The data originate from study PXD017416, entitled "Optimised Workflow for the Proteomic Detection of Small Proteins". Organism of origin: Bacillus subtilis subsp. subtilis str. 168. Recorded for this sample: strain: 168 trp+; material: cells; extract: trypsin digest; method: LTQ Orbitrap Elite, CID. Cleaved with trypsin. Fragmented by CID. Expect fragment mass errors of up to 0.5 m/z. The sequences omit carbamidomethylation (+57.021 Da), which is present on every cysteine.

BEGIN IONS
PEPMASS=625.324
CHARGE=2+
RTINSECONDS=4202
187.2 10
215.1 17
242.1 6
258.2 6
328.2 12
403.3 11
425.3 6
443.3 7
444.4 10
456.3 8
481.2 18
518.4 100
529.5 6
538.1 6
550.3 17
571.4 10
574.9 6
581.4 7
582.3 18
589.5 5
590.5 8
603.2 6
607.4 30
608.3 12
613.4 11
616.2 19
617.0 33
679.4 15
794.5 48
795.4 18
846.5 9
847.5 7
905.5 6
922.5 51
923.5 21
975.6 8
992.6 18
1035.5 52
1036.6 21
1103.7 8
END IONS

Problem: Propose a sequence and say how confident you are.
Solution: TLLQDEFQQK
ID confidence: 99%

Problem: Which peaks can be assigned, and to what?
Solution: 187.2 -> a2, 215.1 -> b2, 258.2 -> y2-NH3, 328.2 -> b3, 403.3 -> y3, 456.3 -> b4, 518.4 -> y8^2, 550.3 -> y4, 571.4 -> b5, 574.9 -> y9^2, 616.2 -> p-H2O^2, 679.4 -> y5, 794.5 -> y6, 795.4 -> y6+i, 847.5 -> b7, 905.5 -> y7-NH3, 922.5 -> y7, 923.5 -> y7+i, 975.6 -> b8, 1035.5 -> y8, 1036.6 -> y8+i, 1103.7 -> b9

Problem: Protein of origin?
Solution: Probable licABCH operon regulator (licR, P46321), residues 74 to 83.

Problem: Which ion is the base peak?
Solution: The ion y8^2 gives the peak at m/z 518.4; it corresponds to the last 8 residues (LQDEFQQK), charge 2+.

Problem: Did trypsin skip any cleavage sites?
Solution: Zero.